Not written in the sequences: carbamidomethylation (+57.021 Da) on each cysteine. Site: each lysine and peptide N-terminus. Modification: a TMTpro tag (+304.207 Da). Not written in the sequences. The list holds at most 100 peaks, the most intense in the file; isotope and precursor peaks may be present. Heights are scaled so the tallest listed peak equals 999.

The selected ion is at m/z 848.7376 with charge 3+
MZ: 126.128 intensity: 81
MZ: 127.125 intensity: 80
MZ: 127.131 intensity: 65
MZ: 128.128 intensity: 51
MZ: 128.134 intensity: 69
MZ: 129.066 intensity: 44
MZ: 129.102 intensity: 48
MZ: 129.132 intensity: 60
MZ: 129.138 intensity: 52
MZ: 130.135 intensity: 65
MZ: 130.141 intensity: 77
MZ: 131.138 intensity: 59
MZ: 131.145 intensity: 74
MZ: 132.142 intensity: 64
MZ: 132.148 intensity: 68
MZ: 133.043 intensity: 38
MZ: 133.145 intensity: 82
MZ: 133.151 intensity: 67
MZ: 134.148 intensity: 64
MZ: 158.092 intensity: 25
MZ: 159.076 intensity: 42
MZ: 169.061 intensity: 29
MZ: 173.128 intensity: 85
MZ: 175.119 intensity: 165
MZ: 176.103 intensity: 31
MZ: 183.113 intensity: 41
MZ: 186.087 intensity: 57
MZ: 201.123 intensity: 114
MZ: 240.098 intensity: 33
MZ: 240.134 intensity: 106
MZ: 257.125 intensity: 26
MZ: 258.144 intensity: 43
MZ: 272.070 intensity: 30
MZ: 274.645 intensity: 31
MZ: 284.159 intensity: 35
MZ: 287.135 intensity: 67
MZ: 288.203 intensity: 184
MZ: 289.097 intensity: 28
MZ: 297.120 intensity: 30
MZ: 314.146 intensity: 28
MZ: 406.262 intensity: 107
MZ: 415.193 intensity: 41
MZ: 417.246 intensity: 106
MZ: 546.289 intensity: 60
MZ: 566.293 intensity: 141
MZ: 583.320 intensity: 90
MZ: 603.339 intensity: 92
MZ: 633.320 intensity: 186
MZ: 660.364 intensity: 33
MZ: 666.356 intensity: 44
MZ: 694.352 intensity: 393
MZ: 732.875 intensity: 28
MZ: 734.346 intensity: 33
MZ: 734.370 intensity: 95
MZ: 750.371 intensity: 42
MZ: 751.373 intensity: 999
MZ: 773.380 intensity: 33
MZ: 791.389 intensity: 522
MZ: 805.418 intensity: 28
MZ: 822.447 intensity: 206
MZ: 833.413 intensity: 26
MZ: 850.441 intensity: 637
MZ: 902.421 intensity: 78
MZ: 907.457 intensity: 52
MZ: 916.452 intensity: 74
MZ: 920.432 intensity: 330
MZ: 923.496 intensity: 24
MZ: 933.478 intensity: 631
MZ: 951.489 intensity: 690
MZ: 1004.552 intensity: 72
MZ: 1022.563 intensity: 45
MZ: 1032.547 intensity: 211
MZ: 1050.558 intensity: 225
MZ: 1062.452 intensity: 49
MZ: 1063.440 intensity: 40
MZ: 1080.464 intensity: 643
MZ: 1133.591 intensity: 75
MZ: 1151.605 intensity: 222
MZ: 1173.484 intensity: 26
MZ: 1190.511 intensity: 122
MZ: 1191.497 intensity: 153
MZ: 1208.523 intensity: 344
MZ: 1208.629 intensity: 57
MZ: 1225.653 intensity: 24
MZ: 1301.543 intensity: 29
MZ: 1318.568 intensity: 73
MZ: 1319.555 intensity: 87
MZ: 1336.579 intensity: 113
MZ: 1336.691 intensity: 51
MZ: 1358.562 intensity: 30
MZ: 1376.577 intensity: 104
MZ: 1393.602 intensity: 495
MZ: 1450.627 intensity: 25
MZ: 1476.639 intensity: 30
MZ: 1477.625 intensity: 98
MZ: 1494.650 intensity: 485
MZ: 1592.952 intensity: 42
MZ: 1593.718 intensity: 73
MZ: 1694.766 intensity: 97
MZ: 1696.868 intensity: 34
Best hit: TCQGVTVTGQQCEGTSEEIR, near certain
Mods: only the fixed ones
Error: -0.3 ppm
Matched intensity: 92%
Bonds covered: 19 of 19
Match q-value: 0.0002
Source protein: Adhesion G protein-coupled receptor B3 (Adgrb3, D4A831)
Location: 481-500
Species: Rattus norvegicus
Measured neutral mass: 2543.191 Da
Peak assignments:
| m/z | ion |
|---|---|
| 175.119 | y1 |
| 288.203 | y2 |
| 417.246 | y3 |
| 546.289 | y4 |
| 633.320 | y5 |
| 734.370 | y6 |
| 791.389 | y7 |
| 920.432 | y8 |
| 1080.464 | y9 |
| 1208.523 | y10 |
| 1336.579 | y11 |
| 1393.602 | y12 |
| 1494.650 | y13 |
| 1593.718 | y14 |
| 1694.766 | y15 |
| 406.262 | b1 |
| 566.293 | b2 |
| 694.352 | b3 |
| 751.373 | b4 |
| 850.441 | b5 |
| 951.489 | b6 |
| 1050.558 | b7 |
| 1151.605 | b8 |
| 1208.629 | b9 |
| 1336.691 | b10 |
| 158.092 | y1-NH3 |
| 773.380 | y7-H2O |
| 902.421 | y8-H2O |
| 1062.452 | y9-H2O |
| 1063.440 | y9-NH3 |
| 1190.511 | y10-H2O |
| 1191.497 | y10-NH3 |
| 1318.568 | y11-H2O |
| 1319.555 | y11-NH3 |
| 1376.577 | y12-NH3 |
| 1476.639 | y13-H2O |
| 1477.625 | y13-NH3 |
| 734.346 | b4-NH3 |
| 833.413 | b5-NH3 |
| 933.478 | b6-H2O |
| 1032.547 | b7-H2O |
| 1133.591 | b8-H2O |
| 666.356 | a3 |
| 822.447 | a5 |
| 923.496 | a6 |
| 1022.563 | a7 |
| 159.076 | int TG |
| 173.128 | int VT-CO |
| 183.113 | int VT-H2O |
| 186.087 | int QG |
| 201.123 | int VT |
| 240.134 | int GVT-H2O |
| 257.125 | int QQ |
| 258.144 | int GVT |
| 287.135 | int TGQ |
| 289.097 | int CQ |
| 314.146 | int GQQ |
| 415.193 | int TGQQ |
| 133.043 | imm C(cam) |
| 126.128 | tag reporter |
| 127.125 | tag reporter |
| 127.131 | tag reporter |
| 128.128 | tag reporter |
| 128.134 | tag reporter |
| 129.132 | tag reporter |
| 129.138 | tag reporter |
| 130.135 | tag reporter |
| 130.141 | tag reporter |
| 131.138 | tag reporter |
| 131.145 | tag reporter |
| 132.142 | tag reporter |
| 132.148 | tag reporter |
| 133.145 | tag reporter |
| 133.151 | tag reporter |
| 134.148 | tag reporter |

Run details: Source organism: Rattus norvegicus. Recorded for this sample: material: hippocampus; time: young adult (8 weeks old at start); tmt mix: ethanol gavage and water gavage rats; fraction: 11. The proteins were cleaved with trypsin. Recorded on Q Exactive HF.